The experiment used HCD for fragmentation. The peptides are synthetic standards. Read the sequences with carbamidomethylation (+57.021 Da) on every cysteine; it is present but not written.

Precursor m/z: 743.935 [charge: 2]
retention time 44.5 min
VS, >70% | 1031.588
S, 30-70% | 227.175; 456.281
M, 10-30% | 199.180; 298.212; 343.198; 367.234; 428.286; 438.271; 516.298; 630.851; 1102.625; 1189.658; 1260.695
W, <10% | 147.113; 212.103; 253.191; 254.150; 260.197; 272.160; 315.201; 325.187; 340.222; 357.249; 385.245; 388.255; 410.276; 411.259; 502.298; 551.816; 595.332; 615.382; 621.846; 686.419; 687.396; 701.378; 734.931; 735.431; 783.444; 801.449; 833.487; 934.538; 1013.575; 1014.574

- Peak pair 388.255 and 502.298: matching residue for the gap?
  Between the peaks lies a gap of 114.043, matching asparagine (N), for which the residue mass is 114.043.

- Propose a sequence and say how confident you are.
  ILASAPTFALNQLK - high

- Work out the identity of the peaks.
  1031.588 y9; 456.281 b5; 227.175 b2; 1260.695 y12; 438.271 b5-18; 199.180 a2; 367.234 b4-18; 343.198 int LASA; 298.212 b3; 516.298 y9^2+; 1189.658 y11; 630.851 y12^2+; 428.286 a5; 1102.625 y10; 385.245 b4; 735.431 parent-18^2+ isotope; 734.931 parent-18^2+; 687.396 y13^2+; 686.419 y6; 502.298 y4; 551.816 y10^2+; 615.382 y5; 833.487 y7; 254.150 int LAS-18; 934.538 y8; 272.160 int LAS; 147.113 y1; 621.846 y12-18^2+; 260.197 y2; 595.332 y11^2+; 1014.574 y9-18 isotope; 388.255 y3; 783.444 b8-18; 1013.575 y9-18; 357.249 a4; 801.449 b8

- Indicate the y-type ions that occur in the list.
  y1, y2, y3, y4, y5, y6, y7, y8, y9, y10, y11, y12 and y13.